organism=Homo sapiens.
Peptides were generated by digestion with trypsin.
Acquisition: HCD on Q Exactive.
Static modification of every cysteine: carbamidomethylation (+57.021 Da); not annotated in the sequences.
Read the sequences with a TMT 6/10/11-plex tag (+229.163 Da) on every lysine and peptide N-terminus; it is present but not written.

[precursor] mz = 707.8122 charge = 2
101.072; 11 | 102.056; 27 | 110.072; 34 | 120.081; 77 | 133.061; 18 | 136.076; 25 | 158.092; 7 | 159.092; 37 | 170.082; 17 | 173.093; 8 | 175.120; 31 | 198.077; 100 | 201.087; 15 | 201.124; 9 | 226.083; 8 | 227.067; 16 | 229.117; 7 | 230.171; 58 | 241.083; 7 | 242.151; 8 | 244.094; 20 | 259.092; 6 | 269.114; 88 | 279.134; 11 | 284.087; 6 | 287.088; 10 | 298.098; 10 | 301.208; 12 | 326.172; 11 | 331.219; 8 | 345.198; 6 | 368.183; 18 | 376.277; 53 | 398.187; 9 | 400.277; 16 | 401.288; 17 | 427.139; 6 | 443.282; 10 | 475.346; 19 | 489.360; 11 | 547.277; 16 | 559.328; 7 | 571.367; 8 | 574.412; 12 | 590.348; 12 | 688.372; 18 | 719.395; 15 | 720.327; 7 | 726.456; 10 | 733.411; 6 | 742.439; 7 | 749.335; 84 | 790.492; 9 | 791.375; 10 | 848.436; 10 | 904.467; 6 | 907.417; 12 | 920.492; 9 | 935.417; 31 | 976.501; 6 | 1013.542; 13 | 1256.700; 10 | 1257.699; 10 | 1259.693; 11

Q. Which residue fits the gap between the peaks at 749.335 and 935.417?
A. It works out to 186.082, which fits tryptophan (W) (residue mass 186.079).

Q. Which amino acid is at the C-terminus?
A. That is asparagine (N).

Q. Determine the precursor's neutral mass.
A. The expression (m/z − 1.00728) × 2 evaluates to 1413.610 Da.

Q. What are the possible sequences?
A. AMDSDWFAEN
Reliability: almost certain

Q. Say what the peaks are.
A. immonium E at 102.06, immonium F at 120.08, y_1 at 133.06, immonium W at 159.09, cleaved tag at 230.17, y_2-18 at 244.09, b_1 at 301.21, b_3 at 547.28, b_5 at 749.34, a_6 at 907.42, b_6 at 935.42

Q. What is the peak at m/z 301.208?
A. That peak, m/z 301.208, is b_1: the first residue (A), charge 1+.

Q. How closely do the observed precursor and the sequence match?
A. The calculated m/z comes out at 707.8110, for an error of +1.7 ppm.

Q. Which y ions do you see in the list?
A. y1.